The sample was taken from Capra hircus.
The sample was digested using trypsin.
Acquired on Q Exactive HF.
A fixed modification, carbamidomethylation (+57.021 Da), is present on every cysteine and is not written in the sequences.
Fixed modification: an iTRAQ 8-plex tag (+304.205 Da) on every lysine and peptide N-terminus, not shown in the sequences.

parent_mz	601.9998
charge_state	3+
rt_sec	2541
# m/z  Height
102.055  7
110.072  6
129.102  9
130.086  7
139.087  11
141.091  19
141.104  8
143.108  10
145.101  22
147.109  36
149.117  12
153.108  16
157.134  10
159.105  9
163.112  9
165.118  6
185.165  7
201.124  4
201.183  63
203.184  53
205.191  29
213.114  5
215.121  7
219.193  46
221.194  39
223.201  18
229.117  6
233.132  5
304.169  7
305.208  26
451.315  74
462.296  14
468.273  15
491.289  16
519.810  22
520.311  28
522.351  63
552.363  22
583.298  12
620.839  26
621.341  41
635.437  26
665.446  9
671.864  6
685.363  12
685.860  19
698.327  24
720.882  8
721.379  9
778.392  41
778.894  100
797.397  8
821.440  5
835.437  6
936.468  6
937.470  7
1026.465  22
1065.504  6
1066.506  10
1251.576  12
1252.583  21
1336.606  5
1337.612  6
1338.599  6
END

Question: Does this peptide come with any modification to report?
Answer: Yes. Modification entry: deamidation on N2.

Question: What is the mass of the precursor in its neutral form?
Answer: Neutral mass: 1802.978 Da; formula: (m/z − 1.00728) × 3.

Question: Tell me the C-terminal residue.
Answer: Lysine [K].

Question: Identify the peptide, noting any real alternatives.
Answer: YN[Deamidated]DVNDLLTK
Probability correct: 99%
Next best: none close

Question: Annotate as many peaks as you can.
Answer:
cleaved tag	305.208
y1	451.315
b1	468.273
y2	552.363
b2	583.298
y3	665.446
b3	698.327
b4	797.397
b6	1026.465

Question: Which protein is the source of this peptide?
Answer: MACPF domain-containing protein (A0A8C2P249), residues 233 to 242 (shared; other genes: 3).

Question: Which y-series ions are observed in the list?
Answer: y1, y2 and y3.

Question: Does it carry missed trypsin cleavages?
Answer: No site was missed.